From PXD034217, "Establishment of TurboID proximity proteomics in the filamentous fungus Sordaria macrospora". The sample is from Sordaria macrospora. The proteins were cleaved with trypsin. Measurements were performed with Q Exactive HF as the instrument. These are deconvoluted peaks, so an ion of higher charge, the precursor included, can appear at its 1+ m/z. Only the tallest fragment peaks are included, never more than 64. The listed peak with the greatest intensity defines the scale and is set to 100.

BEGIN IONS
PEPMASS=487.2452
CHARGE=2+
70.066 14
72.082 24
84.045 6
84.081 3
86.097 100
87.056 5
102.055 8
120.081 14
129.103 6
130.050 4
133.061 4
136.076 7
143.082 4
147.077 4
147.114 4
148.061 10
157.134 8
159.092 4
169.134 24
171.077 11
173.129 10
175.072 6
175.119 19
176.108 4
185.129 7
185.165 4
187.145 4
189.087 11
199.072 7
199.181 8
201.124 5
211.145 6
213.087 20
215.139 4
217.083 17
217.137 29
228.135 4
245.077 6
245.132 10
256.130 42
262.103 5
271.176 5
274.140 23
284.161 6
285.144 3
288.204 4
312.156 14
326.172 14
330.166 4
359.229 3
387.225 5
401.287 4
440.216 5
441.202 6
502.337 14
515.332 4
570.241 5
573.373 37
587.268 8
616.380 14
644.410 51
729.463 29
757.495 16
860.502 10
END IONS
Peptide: SSVIPDLNE, 98%
Chemical formula: C41H68N10O17; Theoretical neutral mass: 972.4764 Da; Precursor mass error: -0.6 ppm; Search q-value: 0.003; Organism: Sordaria macrospora; Measured neutral mass: 972.476 Da
Matched peaks:
  86.10 imm. L/I
  256.13 b3-H2O+
  72.08 imm. V
  274.14 b3+
  326.17 internal IPD
  70.07 imm. P
  148.06 y1+
  587.27 y5+
  102.06 imm. E
  245.08 y2-NH3+
  84.05 imm. E-H2O
  175.07 b2+
  87.06 imm. N
  262.10 y2+
  570.24 y5-NH3+
  440.22 internal PDLN
  387.23 b4+
  130.05 y1-H2O+
  147.08 a2+
  359.23 a4+